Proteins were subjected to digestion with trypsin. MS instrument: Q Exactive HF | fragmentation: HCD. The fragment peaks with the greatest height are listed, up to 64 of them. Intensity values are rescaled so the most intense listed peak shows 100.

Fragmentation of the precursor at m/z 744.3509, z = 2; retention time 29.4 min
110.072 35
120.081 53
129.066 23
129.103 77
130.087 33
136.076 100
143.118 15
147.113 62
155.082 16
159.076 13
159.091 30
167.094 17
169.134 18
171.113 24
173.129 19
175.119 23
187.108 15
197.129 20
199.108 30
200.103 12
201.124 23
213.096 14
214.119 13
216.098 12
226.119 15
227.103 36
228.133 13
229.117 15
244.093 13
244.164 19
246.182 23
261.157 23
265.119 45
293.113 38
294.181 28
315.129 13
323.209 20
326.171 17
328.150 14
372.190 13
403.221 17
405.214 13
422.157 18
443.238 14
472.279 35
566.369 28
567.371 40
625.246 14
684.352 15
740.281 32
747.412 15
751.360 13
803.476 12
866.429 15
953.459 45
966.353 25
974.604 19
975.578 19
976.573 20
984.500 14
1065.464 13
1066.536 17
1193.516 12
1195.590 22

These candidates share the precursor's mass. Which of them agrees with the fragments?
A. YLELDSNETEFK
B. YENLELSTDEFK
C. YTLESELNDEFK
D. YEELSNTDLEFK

D - YEELSNTDLEFK. The matched b and y ions number 3 for A, 5 for B, 4 for C and 9 for D.

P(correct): 0.99
Labelled peaks: imm F at 120.081; y1-H2O at 129.103; y1-NH3 at 130.087; imm Y at 136.076; y1 at 147.113; a2 at 265.119; b2 at 293.113; y2 at 294.181; y3-H2O at 405.214; b3 at 422.157; y7 at 866.429; y8 at 953.459; b9 at 1065.464; y9 at 1066.536; y10 at 1195.590